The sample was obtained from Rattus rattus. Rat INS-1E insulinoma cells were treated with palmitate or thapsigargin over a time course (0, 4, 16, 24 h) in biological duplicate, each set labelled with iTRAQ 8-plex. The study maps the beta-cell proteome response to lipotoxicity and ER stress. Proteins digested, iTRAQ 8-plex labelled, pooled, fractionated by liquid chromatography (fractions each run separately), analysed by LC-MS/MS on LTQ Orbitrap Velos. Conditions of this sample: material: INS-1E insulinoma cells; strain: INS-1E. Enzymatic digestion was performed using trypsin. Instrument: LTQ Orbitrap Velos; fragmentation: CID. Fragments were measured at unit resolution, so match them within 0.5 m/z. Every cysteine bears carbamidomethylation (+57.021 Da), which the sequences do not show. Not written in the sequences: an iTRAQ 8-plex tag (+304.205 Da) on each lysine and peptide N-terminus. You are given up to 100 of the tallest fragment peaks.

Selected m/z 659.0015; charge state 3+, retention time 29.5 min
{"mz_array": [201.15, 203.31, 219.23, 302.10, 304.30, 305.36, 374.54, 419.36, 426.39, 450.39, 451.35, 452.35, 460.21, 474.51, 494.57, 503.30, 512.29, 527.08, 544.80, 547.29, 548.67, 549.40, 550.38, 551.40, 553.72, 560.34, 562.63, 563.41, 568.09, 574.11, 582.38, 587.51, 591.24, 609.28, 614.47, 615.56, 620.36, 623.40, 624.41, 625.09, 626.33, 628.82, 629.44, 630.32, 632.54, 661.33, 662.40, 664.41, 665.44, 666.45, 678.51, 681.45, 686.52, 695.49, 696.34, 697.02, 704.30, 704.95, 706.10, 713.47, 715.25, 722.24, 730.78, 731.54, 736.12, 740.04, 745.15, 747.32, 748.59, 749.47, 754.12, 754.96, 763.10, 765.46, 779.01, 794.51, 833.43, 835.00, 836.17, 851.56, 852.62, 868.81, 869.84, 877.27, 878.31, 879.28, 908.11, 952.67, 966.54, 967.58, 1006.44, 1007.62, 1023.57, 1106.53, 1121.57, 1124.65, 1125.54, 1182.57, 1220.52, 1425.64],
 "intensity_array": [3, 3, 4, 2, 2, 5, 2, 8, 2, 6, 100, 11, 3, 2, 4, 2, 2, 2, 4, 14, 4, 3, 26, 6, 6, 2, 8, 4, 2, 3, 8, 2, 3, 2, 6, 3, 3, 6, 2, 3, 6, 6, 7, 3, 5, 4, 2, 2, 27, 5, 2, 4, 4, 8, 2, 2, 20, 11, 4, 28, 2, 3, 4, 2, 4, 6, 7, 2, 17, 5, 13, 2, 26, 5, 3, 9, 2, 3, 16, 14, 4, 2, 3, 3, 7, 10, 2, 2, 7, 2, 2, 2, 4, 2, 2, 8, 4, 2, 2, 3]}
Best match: NQNSW(+31.99)GTGEDVK
How sure: very likely, 90%
Close rivals: none in contention
Modifications: dioxidation on W5
Elemental formula: C69[13C]14H131N23[15N]2O30
Precursor mass error: -3.9 ppm
Cleavages seen: 11 of 11
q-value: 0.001
Fragment annotation:
b1: 419.36
y1: 451.35
y1 13C: 452.35
b6++: 512.29
b2: 547.29
y2: 550.38
y2 13C: 551.40
y8++: 614.47
b3: 661.33
y3: 665.44
y3 13C: 666.45
b10-H2O++: 704.30
b10++: 713.47
b4: 748.59
b4 13C: 749.47
b11-H2O++: 754.12
b11++: 763.10
y11++: 779.01
y4: 794.51
y5: 851.56
y5 13C: 852.62
y6: 952.67
b5: 966.54
b5 13C: 967.58
b6: 1023.57
b7: 1124.65
b7 13C: 1125.54
b10: 1425.64